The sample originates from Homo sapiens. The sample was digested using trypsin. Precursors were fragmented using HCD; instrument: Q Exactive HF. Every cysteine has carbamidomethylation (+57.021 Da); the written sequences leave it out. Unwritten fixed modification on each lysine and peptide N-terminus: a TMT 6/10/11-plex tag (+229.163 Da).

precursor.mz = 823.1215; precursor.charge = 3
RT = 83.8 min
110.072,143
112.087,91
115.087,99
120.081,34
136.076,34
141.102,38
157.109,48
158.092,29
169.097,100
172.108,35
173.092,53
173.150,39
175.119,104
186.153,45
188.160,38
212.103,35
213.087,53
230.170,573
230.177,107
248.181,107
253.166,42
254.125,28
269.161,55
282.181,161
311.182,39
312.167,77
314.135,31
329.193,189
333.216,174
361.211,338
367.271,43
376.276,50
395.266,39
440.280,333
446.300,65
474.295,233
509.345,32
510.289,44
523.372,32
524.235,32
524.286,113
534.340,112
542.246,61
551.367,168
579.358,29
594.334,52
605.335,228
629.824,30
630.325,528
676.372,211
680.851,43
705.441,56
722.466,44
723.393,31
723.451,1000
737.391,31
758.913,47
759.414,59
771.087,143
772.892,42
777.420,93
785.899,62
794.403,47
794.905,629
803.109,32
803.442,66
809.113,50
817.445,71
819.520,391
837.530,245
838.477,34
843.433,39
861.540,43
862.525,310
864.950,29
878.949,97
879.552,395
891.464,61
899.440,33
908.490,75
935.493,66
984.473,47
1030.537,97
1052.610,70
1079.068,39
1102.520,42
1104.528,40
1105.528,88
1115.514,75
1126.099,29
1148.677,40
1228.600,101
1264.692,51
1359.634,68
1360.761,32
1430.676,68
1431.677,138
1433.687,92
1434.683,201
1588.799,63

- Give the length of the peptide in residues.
  It contains 20 residues.

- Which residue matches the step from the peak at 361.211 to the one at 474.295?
  The gap amounts to 113.084; the matching residue is leucine or isoleucine (L/I) at residue mass 113.084.

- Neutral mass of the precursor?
  2466.343 Da, the result of (m/z minus 1.00728) times 3.

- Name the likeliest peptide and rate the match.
  MIMATNRPDTLDPALLRPGR [0.99]

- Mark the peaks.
  175.119,y1
329.193,y3
879.552,y8
440.280,y8++
361.211,b1
474.295,b2
605.335,b3
676.372,b4
777.420,b5
891.464,b6
524.286,b7++
630.325,b9++
680.851,b10++
737.391,b11++
1588.799,b12
794.905,b12++
843.433,b13++
878.949,b14++
935.493,b15++
157.109,y1-H2O
158.092,y1-NH3
311.182,y3-H2O
312.167,y3-NH3
862.525,y8-NH3
759.414,b5-H2O
1030.537,b7-NH3
785.899,b12-H2O++
333.216,a1
446.300,a2
817.445,precursor-NH3+++
141.102,int. PA-CO
169.097,int. PA
173.092,int. AT
213.087,int. PD
282.181,int. PAL
314.135,int. PDT
395.266,int. PALL
542.246,int. PDTLD
551.367,int. PALLR
112.087,immonium R-NH3
230.170,tag ion

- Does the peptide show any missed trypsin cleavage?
  No missed cleavages.

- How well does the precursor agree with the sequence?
  Error +1.0 ppm vs. calculated m/z 823.1207.